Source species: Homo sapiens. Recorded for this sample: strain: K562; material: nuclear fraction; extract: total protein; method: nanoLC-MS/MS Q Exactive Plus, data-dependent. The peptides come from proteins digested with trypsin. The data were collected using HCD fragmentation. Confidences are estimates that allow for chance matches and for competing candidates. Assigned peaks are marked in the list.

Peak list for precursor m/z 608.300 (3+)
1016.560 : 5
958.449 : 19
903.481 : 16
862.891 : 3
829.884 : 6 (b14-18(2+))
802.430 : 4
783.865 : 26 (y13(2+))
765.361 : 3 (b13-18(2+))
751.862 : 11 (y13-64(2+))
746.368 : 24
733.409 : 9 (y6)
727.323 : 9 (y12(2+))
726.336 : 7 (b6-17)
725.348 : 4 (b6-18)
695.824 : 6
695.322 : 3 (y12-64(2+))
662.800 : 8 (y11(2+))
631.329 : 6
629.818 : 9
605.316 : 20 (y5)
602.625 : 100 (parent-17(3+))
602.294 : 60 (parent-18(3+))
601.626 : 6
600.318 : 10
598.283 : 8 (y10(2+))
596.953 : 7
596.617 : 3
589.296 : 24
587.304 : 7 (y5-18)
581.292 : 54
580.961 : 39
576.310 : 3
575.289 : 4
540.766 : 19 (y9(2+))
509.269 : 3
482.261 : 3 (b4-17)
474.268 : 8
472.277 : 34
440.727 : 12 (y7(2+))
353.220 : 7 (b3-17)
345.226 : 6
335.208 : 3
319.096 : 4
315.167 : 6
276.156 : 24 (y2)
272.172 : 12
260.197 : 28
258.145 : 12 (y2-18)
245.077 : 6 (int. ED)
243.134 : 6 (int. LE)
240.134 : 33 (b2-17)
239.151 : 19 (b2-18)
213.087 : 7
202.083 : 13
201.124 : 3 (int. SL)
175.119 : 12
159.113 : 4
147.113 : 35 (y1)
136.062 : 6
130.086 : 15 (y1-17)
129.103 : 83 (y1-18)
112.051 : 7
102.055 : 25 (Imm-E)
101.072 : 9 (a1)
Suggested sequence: QKLEEDAEM(ox)KSLEEK
Certainty: probable
PTMs: oxidation on M9
Chemical formula: C75H127N19O31S
Calculated mass: 1821.8666 Da
Matched intensity: 60%
Bond coverage: 10 of 14
Neutral mass: 1821.878 Da